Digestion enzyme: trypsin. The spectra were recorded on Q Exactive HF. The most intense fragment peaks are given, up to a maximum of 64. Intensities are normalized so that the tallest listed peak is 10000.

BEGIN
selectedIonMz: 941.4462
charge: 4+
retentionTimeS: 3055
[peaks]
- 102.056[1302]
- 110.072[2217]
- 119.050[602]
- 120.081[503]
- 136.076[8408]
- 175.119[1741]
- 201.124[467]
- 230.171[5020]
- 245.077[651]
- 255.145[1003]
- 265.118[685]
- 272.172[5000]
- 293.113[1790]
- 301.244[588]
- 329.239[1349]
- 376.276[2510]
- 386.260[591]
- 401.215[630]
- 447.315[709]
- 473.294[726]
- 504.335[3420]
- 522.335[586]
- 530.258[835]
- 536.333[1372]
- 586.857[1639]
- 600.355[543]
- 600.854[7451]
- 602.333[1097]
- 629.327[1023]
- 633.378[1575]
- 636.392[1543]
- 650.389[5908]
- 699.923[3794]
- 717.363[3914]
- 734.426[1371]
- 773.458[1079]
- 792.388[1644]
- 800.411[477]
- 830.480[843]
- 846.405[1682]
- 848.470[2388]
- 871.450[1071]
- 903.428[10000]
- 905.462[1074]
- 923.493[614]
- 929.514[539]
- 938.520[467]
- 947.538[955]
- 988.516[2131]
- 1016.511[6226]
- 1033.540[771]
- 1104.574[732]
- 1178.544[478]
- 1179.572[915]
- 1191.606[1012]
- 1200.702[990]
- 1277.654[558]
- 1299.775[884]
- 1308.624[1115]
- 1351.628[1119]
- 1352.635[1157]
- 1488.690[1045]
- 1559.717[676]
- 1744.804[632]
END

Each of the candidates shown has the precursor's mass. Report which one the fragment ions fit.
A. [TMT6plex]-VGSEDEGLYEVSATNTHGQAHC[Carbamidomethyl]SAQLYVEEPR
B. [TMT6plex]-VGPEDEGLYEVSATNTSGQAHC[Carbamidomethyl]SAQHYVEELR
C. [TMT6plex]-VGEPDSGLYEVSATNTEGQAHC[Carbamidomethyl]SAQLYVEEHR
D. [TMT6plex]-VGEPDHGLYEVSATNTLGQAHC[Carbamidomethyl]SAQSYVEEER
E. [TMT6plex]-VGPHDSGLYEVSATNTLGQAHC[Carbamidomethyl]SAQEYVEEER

[TMT6plex]-VGSEDEGLYEVSATNTHGQAHC[Carbamidomethyl]SAQLYVEEPR (A). Matched fragment ions of the b and y series: 25 for A, 4 for B, 4 for C, 4 for D and 3 for E.

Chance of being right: 99%
Ion assignments: 175.119 = y(1); 272.172 = y(2); 401.215 = y(3); 530.258 = y(4); 629.327 = y(5); 792.388 = y(6); 905.462 = y(7); 1033.540 = y(8); 1104.574 = y(9); 1191.606 = y(10); 1351.628 = y(11); 1488.690 = y(12); 1559.717 = y(13); 1744.804 = y(15); 1178.544 = y(21)^2+; 329.239 = b(1); 386.260 = b(2); 473.294 = b(3); 602.333 = b(4); 717.363 = b(5); 846.405 = b(6); 903.428 = b(7); 1016.511 = b(8); 1179.572 = b(9); 1308.624 = b(10); 255.145 = y(2)-17; 301.244 = a(1); 988.516 = a(8); 245.077 = internal ED; 265.118 = internal YE-28; 293.113 = internal YE; 102.056 = immonium E; 110.072 = immonium H; 136.076 = immonium Y; 230.171 = cleaved tag; 1352.635 = y(11) M+1